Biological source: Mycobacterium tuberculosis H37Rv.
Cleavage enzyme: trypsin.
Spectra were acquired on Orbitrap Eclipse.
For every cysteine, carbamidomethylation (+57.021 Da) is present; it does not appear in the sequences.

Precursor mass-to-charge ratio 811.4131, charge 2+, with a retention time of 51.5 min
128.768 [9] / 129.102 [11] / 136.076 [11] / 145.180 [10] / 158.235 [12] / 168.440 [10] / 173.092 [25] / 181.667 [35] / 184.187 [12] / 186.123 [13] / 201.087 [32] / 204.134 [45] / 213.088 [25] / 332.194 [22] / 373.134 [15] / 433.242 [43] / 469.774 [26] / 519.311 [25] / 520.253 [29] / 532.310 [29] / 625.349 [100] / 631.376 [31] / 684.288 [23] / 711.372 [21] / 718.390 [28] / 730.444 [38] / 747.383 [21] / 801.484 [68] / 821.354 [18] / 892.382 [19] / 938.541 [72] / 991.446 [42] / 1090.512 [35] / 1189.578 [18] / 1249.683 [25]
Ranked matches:
  AEGDPDVHAVVVTGAGK (0.99)
Modifications: none | Calculated mass: 1620.8107 Da | Intensity explained: 85% | Backbone bonds with an ion: 11 of 16 | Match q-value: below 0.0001 | Taxon: Mycobacterium tuberculosis | Residues whose order the peaks leave open: A1-E2, G3-D4, P5-D6, G14-A15, G16-K17
What each peak is:
128.768 [9] <?> / 129.102 [11] <y1-H2O> / 136.076 [11] <?> / 145.180 [10] <?> / 158.235 [12] <?> / 168.440 [10] <?> / 173.092 [25] <a2> / 181.667 [35] <?> / 184.187 [12] <?> / 186.123 [13] <y2-H2O> / 201.087 [32] <b2> / 204.134 [45] <y2> / 213.088 [25] <internal-DP> / 332.194 [22] <y4> / 373.134 [15] <b4> / 433.242 [43] <y5> / 469.774 [26] <y10^2> / 519.311 [25] <y11^2> / 520.253 [29] <internal-PDVHA> / 532.310 [29] <y6> / 625.349 [100] <y13^2> / 631.376 [31] <y7> / 684.288 [23] <b7> / 711.372 [21] <y15^2> / 718.390 [28] <?> / 730.444 [38] <y8> / 747.383 [21] <?> / 801.484 [68] <y9> / 821.354 [18] <b8> / 892.382 [19] <b9> / 938.541 [72] <y10> / 991.446 [42] <b10> / 1090.512 [35] <b11> / 1189.578 [18] <b12> / 1249.683 [25] <y13>